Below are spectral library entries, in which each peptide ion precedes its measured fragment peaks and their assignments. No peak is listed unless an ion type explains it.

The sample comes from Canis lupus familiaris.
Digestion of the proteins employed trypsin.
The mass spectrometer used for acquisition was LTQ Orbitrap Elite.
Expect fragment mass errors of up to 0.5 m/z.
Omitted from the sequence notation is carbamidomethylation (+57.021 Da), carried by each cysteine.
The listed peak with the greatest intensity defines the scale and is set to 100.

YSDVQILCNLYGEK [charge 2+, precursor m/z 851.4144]
[333.1]=19 <y3>;
[366.1]=16 <b3>;
[437.1]=17 <a4>;
[496.2]=19 <y4>;
[593.0]=20 <b5>;
[609.1]=13 <y5>;
[706.5]=35 <b6>;
[723.4]=33 <y6>;
[724.5]=16 <y6+i>;
[802.2]=14 <b7-NH3>;
[819.5]=23 <b7>;
[883.3]=67 <y7>;
[884.4]=30 <y7+i>;
[996.4]=100 <y8>;
[997.5]=42 <y8+i>;
[1109.5]=75 <y9>;
[1110.6]=37 <y9+i>;
[1206.6]=11 <b10>;
[1237.7]=64 <y10>;
[1238.7]=26 <y10+i>;
[1369.5]=28 <b11>;
[1555.8]=18 <b13>
Match confidence: 99%

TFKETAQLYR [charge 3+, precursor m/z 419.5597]
[175.2]=6 <y1>;
[221.1]=24 <a2>;
[226.2]=9 <y3²⁺>;
[249.2]=9 <b2>;
[290.2]=12 <y4²⁺>;
[325.7]=13 <y5²⁺>;
[330.7]=36 <b6-H2O²⁺>;
[338.1]=34 <y2>;
[339.6]=15 <b6²⁺>;
[377.4]=6 <b3>;
[394.8]=34 <b7-H2O²⁺>;
[403.8]=36 <b7²⁺>;
[451.3]=67 <y3>;
[460.5]=9 <b8²⁺>;
[504.9]=100 <y8²⁺>;
[506.3]=10 <b4>;
[562.4]=16 <y4-NH3>;
[578.3]=26 <y9²⁺>;
[579.3]=46 <y4>;
[607.4]=10 <b5>;
[678.4]=26 <b6>;
[806.4]=10 <b7>
Match confidence: 99%